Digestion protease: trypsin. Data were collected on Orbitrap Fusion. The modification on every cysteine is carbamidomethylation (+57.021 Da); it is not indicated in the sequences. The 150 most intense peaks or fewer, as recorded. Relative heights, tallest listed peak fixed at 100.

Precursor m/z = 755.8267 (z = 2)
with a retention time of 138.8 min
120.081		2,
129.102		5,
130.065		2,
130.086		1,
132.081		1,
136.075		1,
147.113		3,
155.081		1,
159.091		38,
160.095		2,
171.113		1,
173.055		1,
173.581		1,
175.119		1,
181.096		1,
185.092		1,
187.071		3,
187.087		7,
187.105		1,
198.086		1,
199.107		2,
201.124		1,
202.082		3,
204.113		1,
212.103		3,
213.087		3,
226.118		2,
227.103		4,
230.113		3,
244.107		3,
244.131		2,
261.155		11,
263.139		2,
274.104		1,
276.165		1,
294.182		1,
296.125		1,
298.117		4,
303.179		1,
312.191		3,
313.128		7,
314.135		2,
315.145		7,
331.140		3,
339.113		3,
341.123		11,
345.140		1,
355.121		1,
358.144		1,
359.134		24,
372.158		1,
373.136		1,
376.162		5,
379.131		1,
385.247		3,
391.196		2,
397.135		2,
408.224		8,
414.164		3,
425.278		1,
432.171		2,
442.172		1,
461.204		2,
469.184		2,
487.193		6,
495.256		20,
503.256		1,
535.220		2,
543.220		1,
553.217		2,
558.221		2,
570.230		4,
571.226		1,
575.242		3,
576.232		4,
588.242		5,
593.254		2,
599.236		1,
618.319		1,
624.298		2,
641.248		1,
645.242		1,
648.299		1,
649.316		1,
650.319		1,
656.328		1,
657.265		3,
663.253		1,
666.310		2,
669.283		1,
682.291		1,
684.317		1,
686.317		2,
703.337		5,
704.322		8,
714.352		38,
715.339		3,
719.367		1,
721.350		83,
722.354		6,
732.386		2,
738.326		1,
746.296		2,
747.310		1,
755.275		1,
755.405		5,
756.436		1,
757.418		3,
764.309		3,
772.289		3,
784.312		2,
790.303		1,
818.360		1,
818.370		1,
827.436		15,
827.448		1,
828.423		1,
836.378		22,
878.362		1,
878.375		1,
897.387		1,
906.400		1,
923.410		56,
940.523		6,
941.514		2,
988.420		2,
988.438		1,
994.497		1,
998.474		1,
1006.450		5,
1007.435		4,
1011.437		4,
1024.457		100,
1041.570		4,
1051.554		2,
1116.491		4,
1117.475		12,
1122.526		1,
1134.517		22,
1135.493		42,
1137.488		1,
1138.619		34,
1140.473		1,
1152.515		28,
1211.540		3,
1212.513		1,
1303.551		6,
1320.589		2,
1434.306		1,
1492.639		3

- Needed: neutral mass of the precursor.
  1509.639 Da, found by subtracting 1.00728 from the m/z and multiplying the difference by 2.

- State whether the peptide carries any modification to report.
  Nope.

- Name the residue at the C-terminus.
  The residue is lysine (K).

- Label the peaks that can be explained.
  147.113 (y1); 261.155 (y2); 408.224 (y3); 495.256 (y4); 624.298 (y5); 721.350 (y6); 836.378 (y7); 923.410 (y8); 1024.457 (y9); 1152.515 (y10); 173.055 (b2); 359.134 (b3); 487.193 (b4); 588.242 (b5); 790.303 (b7); 129.102 (y1-H2O); 130.086 (y1-NH3); 244.131 (y2-NH3); 391.196 (y3-NH3); 703.337 (y6-H2O); 704.322 (y6-NH3); 818.370 (y7-H2O); 1006.450 (y9-H2O); 1007.435 (y9-NH3); 1135.493 (y10-NH3); 1320.589 (y11-H2O); 341.123 (b3-H2O); 469.184 (b4-H2O); 570.230 (b5-H2O); 657.265 (b6-H2O); 772.289 (b7-H2O); 331.140 (a3); 747.310 (p-NH3^2); 185.092 (int DP-CO); 199.107 (int PE-CO); 212.103 (int QT-H2O); 213.087 (int DP); 227.103 (int PE); 230.113 (int QT); 244.107 (int GW); 296.125 (int PES-H2O); 314.135 (int PES); 315.145 (int WQ); 432.171 (int QTSD); 461.204 (int PESF); 575.242 (int PESFN); 120.081 (immonium F); 159.091 (immonium W); 160.095 (immonium W M+1); 722.354 (y6 M+1)

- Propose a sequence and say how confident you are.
  DGWQTSDPESFNK - 99%

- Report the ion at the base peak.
  m/z 1024.457: y9, the last 9 residues (TSDPESFNK), charge 1+.

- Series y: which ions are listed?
  y1, y2, y3, y4, y5, y6, y7, y8, y9 and y10.

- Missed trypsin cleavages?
  It has none.